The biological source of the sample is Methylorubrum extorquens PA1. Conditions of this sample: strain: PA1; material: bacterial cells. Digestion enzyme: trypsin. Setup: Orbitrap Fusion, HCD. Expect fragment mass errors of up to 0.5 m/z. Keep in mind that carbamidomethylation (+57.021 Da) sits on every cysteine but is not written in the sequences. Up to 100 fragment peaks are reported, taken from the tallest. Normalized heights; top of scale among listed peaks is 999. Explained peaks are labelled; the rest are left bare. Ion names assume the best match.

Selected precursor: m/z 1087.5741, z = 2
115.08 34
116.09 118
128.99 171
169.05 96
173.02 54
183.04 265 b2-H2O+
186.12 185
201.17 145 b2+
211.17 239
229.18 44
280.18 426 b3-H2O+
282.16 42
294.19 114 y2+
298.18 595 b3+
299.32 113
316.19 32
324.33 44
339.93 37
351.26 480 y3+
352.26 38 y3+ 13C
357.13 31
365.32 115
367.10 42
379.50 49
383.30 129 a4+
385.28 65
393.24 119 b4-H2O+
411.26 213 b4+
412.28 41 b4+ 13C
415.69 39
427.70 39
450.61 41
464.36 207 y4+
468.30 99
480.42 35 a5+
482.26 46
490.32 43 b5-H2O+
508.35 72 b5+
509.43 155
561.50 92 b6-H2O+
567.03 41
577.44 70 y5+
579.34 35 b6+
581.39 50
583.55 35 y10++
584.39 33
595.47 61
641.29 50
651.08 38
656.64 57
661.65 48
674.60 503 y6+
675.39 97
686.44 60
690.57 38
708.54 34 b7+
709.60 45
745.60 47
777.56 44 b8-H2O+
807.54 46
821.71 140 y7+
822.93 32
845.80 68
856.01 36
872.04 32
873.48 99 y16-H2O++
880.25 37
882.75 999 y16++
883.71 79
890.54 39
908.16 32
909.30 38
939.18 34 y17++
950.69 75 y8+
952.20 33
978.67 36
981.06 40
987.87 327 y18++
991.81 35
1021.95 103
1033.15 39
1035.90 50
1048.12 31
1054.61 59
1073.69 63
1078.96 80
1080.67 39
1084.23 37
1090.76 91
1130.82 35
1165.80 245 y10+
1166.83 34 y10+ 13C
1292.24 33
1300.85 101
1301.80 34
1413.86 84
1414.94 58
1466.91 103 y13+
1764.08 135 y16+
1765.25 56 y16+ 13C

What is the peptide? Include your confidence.
1. EAPLPAESTLSQEFPLLGKF [secure]

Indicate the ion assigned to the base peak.
At m/z 882.75 the ion is y16++, which denotes the last 16 residues (PAESTLSQEFPLLGKF), charge 2+.

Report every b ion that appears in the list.
b2, b3, b4, b5, b6 and b7.

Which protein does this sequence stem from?
Response regulator (BK022_16090, A0A1S1P436), residues 131 to 150.